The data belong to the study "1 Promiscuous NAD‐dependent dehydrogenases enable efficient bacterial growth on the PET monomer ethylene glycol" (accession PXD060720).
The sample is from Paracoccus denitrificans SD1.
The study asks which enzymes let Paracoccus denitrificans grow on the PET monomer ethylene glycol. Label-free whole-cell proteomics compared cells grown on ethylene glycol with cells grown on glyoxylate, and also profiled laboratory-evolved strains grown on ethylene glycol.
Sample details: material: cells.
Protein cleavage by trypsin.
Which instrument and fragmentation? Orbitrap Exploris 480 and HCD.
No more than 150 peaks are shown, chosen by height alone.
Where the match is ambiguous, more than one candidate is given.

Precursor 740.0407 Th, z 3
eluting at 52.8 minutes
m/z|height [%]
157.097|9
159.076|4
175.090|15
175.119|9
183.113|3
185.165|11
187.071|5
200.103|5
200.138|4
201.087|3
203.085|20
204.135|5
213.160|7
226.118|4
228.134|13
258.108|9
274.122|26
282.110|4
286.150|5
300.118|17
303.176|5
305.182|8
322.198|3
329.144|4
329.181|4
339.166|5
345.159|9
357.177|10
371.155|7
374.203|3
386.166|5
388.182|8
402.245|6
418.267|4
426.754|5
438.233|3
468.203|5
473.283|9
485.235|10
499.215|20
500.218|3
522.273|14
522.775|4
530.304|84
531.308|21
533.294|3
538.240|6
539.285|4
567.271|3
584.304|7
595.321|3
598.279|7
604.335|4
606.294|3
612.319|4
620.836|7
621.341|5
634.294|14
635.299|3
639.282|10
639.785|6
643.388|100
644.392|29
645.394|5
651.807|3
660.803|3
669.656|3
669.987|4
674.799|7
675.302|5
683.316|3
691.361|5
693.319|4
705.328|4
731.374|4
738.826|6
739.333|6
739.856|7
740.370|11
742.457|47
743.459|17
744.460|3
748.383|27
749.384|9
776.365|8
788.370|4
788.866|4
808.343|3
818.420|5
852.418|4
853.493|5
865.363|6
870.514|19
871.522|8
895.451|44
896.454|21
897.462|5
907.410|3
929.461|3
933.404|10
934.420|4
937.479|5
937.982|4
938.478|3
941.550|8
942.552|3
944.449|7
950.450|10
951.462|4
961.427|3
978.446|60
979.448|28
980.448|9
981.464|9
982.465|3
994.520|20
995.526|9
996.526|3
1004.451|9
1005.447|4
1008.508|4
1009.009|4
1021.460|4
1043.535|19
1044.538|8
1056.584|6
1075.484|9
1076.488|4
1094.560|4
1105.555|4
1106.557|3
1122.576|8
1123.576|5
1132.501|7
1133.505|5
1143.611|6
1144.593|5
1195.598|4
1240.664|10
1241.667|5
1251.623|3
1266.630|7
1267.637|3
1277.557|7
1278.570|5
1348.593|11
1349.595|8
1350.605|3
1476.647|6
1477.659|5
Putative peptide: AMAAPNHDGLPSDAQVIGAVQR
Chance of being right: 99%
Mods: none
Chemical formula: C93H152N30O31S
Theoretical neutral mass: 2217.0960 Da
Mass error: +1.9 ppm
Cleavages seen: 18 of 21
From protein: 3D-(3,5/4)-trihydroxycyclohexane-1,2-dione hydrolase (Pden_1675, A1B2M8)
Protein positions: 378-399
Neutral mass: 2217.100 Da
Ions assigned: 159.076 int(DA-CO); 175.090 a2; 175.119 y1; 185.165 int(VI-CO); 187.071 int(DA); 200.103 int(AQ); 200.138 int(QV-CO); 203.085 b2; 213.160 int(VI); 228.134 int(QV); 274.122 b3; 282.110 int(PSD-H2O); 286.150 y2-NH3; 300.118 int(PSD); 303.176 y2; 322.198 y6 2+; 345.159 b4; 371.155 int(PSDA); 402.245 y3; 473.283 y4; 499.215 int(PSDAQ); 500.218 int(PSDAQ) isotope; 530.304 y5; 531.308 y5 isotope; 538.240 b6-H2O; 598.279 int(PSDAQV); 612.319 y12-NH3 2+; 620.836 y12 2+; 621.341 y12 2+ isotope; 634.294 int(PNHDGL); 635.299 int(PNHDGL) isotope; 639.282 b13 2+; 639.785 b13 2+ isotope; 643.388 y6; 644.392 y6 isotope; 645.394 y6 2nd isotope; 674.799 b14 2+; 675.302 b14 2+ isotope; 693.319 b7; 742.457 y7; 743.459 y7 isotope; 744.460 y7 2nd isotope; 788.370 b16 2+; 788.866 b16 2+ isotope; 808.343 b8; 853.493 y8-NH3; 865.363 b9; 870.514 y8; 871.522 y8 isotope; 937.479 y18 2+; 937.982 y18 2+ isotope; 938.478 y18 2+ 2nd isotope; 941.550 y9; 942.552 y9 isotope; 950.450 a10; 951.462 a10 isotope; 961.427 b10-NH3; 978.446 b10; 979.448 b10 isotope; 980.448 b10 2nd isotope; 1008.508 y20 2+; 1009.009 y20 2+ isotope; 1056.584 y10; 1143.611 y11; 1240.664 y12; 1241.667 y12 isotope; 1277.557 b13; 1278.570 b13 isotope; 1348.593 b14; 1349.595 b14 isotope; 1350.605 b14 2nd isotope; 1476.647 b15; 1477.659 b15 isotope